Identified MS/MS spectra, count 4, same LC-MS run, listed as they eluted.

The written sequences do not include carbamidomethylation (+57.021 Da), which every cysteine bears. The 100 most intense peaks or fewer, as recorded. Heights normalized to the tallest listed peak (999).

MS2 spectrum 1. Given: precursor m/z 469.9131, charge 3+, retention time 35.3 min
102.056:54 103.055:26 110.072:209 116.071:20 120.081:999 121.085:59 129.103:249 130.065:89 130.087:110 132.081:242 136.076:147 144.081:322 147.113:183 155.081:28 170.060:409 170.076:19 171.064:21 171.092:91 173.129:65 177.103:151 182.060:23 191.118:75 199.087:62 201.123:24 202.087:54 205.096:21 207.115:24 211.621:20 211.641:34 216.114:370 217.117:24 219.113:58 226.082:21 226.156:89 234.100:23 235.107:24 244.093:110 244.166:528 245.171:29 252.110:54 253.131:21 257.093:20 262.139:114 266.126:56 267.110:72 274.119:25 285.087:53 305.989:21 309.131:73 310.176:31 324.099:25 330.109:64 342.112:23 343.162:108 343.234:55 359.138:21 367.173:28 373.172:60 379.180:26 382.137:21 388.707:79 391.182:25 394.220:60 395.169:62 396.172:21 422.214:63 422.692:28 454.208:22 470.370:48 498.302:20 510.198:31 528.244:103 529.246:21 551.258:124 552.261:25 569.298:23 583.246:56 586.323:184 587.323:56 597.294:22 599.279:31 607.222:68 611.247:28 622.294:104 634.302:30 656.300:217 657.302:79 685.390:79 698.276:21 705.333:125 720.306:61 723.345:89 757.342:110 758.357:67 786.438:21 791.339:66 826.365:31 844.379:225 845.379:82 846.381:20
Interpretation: GGHGIEATVNEVPK (firm)
Calculated monoisotopic mass: 1406.7154 Da; Share of listed intensity explained: 31%; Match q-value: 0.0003; Protein match: NAD(P)-binding protein (CD630_24130, Q182A2); Position in protein: 242-255; Order not shown by the fragments: G1-H3, N10-E11
Peak identities: 102.056 immonium E | 110.072 immonium H | 129.103 y1-H2O | 130.087 y1-NH3 | 147.113 y1 | 226.156 y2-H2O | 234.100 b3-H2O | 244.166 y2 | 245.171 y2 M+1 | 252.110 b3 | 309.131 b4 | 343.162 int. VNE | 343.234 y3 | 394.220 a5 | 422.214 b5 | 551.258 b6 | 552.261 b6 M+1 | 569.298 y5-NH3 | 586.323 y5 | 587.323 y5 M+1 | 622.294 b7 | 685.390 y6 | 705.333 b8-H2O | 723.345 b8 | 786.438 y7

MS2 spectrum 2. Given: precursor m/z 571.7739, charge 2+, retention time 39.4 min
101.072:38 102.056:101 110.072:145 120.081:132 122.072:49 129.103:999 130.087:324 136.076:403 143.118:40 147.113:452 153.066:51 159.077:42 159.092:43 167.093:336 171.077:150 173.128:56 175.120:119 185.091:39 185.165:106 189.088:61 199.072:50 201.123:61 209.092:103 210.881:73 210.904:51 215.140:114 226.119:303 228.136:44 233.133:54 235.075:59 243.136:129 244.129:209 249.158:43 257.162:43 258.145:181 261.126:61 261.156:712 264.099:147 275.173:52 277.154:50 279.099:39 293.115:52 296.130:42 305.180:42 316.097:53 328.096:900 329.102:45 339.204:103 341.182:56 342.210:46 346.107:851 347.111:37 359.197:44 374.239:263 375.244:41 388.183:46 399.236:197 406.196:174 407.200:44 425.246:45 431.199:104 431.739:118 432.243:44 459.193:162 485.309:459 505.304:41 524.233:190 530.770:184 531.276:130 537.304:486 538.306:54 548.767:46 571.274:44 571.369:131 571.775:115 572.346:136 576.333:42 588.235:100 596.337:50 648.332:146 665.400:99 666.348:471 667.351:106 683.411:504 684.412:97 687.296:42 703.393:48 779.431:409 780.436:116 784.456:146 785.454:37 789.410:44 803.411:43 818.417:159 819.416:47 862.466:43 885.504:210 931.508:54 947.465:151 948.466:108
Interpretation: ESM[Oxidation]LEYLNK (firm)
Calculated monoisotopic mass: 1141.5325 Da; Share of listed intensity explained: 46%; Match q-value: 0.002; Protein match: Peptidase, M16 family (CD630_13200, Q18BI7); Position in protein: 169-177; Order not shown by the fragments: E1-M3
Peak identities: 102.056 a1 | 129.103 y1-H2O | 130.087 y1-NH3 | 136.076 immonium Y | 147.113 y1 | 189.088 a2 | 199.072 b2-H2O | 244.129 y2-NH3 | 261.156 y2 | 346.107 b3-H2O | 347.111 b3-H2O M+1 | 374.239 y3 | 375.244 y3 M+1 | 406.196 int. LEY | 407.200 int. LEY M+1 | 459.193 b4-H2O | 537.304 y4 | 538.306 y4 M+1 | 571.775 precursor++ | 588.235 b5-H2O | 648.332 y5-H2O | 666.348 y5 | 667.351 y5 M+1 | 779.431 y6 | 780.436 y6 M+1 | 862.466 y7-CH4SO
Apparently also in the isolation window: SGITTPTPIQK/2 at m/z 571.82, with 258.145 b3 | 275.173 y2 | 485.309 y4 | 683.411 y6 | 784.456 y7 | 885.504 y8

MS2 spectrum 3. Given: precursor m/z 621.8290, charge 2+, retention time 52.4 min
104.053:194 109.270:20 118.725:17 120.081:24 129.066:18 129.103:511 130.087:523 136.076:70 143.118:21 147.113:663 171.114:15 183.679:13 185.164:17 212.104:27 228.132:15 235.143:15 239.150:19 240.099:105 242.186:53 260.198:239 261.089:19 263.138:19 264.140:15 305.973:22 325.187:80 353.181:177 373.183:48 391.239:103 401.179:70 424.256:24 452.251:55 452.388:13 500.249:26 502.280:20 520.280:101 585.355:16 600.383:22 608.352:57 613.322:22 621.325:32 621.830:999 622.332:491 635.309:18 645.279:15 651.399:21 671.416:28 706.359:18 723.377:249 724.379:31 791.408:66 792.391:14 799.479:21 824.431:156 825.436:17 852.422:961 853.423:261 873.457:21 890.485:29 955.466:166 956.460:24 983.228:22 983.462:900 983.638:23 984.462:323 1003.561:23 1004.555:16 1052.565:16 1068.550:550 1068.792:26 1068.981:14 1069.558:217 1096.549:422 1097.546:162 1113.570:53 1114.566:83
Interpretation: [Gln->pyro-Glu]-QQIVRDEMLK (firm)
Calculated monoisotopic mass: 1241.6438 Da; Share of listed intensity explained: 92%; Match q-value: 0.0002; Protein match: Translation initiation factor IF-2 (infB, Q18BH4); Position in protein: 415-424; Order not shown by the fragments: Q1-Q2
Peak identities: 104.053 immonium M | 129.103 y1-H2O | 130.087 y1-NH3 | 147.113 y1 | 212.104 a2 | 240.099 b2 | 242.186 y2-H2O | 260.198 y2 | 261.089 int. EM | 325.187 a3 | 353.181 b3 | 391.239 y3 | 401.179 int. RDE | 424.256 a4 | 452.251 b4 | 500.249 int. VRDE | 502.280 y8++ | 520.280 y4 | 608.352 b5 | 613.322 precursor-NH3++ | 621.830 precursor++ | 622.332 precursor++ M+1 | 635.309 y5 | 706.359 b6-NH3 | 723.377 b6 | 724.379 b6 M+1 | 791.408 y6 | 824.431 a7 | 825.436 a7 M+1 | 852.422 b7 | 853.423 b7 M+1 | 873.457 y7-NH3 | 890.485 y7 | 955.466 a8 | 983.462 b8 | 984.462 b8 M+1 | 1003.561 y8 | 1068.550 a9 | 1069.558 a9 M+1 | 1096.549 b9 | 1097.546 b9 M+1

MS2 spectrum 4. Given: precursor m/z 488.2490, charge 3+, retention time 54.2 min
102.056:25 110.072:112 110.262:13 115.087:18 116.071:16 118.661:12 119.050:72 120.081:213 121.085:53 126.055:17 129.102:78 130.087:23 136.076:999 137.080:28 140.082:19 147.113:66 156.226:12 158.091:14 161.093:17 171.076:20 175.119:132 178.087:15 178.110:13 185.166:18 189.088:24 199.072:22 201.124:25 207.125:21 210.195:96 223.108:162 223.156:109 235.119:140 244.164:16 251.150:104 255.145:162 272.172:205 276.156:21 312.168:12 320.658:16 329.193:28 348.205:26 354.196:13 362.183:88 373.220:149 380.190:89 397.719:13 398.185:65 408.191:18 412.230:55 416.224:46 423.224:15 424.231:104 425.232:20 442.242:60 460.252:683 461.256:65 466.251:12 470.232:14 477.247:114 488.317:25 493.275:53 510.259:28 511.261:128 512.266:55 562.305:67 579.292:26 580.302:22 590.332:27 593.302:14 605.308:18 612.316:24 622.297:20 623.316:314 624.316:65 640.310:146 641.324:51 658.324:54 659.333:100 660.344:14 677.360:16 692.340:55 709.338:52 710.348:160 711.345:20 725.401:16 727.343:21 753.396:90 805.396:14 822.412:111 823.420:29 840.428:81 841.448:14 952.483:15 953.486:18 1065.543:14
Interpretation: YPHIELSYSTPR (firm)
Calculated monoisotopic mass: 1461.7252 Da; Share of listed intensity explained: 71%; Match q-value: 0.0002; Protein match: Thiamine biosynthesis protein ThiH (thiH, Q186R5); Position in protein: 248-259; Order not shown by the fragments: Y1-H3
Peak identities: 102.056 immonium E | 110.072 immonium H | 136.076 immonium Y | 137.080 immonium Y M+1 | 158.091 y1-NH3 | 161.093 int. ST-CO | 171.076 int. ST-H2O | 175.119 y1 | 178.110 y3-H2O++ | 189.088 int. ST | 201.124 int. LS | 207.125 int. PH-CO | 223.156 int. HI-CO | 235.119 int. PH | 251.150 int. HI | 255.145 y2-NH3 | 272.172 y2 | 320.658 b5++ | 348.205 int. PHI | 373.220 y3 | 398.185 b3 | 442.242 y4-H2O | 460.252 y4 | 461.256 y4 M+1 | 477.247 int. PHIE | 493.275 int. HIEL | 511.261 b4 | 512.266 b4 M+1 | 590.332 int. PHIEL | 593.302 y10-NH3++ | 605.308 y5-H2O | 612.316 a5 | 622.297 b5-H2O | 623.316 y5 | 624.316 y5 M+1 | 640.310 b5 | 677.360 int. PHIELS | 692.340 y6-H2O | 710.348 y6 | 711.345 y6 M+1 | 725.401 a6 | 753.396 b6 | 822.412 b7-H2O | 823.420 b7-H2O M+1 | 840.428 b7 | 952.483 y8 | 953.486 y8 M+1

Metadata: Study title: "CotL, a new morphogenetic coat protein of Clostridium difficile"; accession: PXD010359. Taxon: Clostridioides difficile 630. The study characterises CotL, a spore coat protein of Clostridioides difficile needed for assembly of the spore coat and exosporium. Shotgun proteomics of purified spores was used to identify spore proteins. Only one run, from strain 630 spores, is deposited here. Conditions of this sample: strain: 630; material: spores; extract: total spore proteins, urea 8 M. Protease for the digest: trypsin. Note that the data were acquired on Q Exactive HF with HCD fragmentation.